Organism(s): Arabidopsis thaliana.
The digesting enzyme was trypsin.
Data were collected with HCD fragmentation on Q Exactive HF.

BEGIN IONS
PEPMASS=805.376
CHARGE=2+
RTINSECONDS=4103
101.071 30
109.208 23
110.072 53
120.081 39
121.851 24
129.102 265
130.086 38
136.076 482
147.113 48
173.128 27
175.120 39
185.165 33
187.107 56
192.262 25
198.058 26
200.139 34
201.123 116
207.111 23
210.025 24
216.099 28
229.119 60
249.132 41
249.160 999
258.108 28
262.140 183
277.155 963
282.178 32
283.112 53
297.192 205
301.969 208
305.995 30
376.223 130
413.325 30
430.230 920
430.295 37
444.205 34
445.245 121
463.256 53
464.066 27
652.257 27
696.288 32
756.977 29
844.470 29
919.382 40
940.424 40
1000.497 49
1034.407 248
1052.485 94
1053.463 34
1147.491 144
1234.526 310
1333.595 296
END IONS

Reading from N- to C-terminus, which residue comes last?
D = aspartate.

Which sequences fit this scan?
1) YIVSIDDDC(cam)VPAKD 99%

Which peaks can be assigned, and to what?
* 249.160 = a2
* 277.155 = b2
* 430.230 = y4
* 136.076 = immonium Y
* 1234.526 = y11
* 1333.595 = y12
* 1034.407 = y9
* 297.192 = internal PAK
* 262.140 = y2
* 1147.491 = y10
* 376.223 = b3
* 445.245 = b4-H2O
* 201.123 = internal SI
* 229.119 = internal ID
* 187.107 = internal VS
* 463.256 = b4
* 919.382 = y8
* 200.139 = internal AK
* 173.128 = internal SI-CO

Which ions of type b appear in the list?
b2, b3 and b4.

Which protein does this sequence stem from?
Probable UDP-arabinopyranose mutase 5 (RGP5, Q9FFD2), residues 95 to 108; it is shared, with other genes numbering 1.

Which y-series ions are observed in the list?
y2, y4, y8, y9, y10, y11 and y12.

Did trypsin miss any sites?
1, located after K13.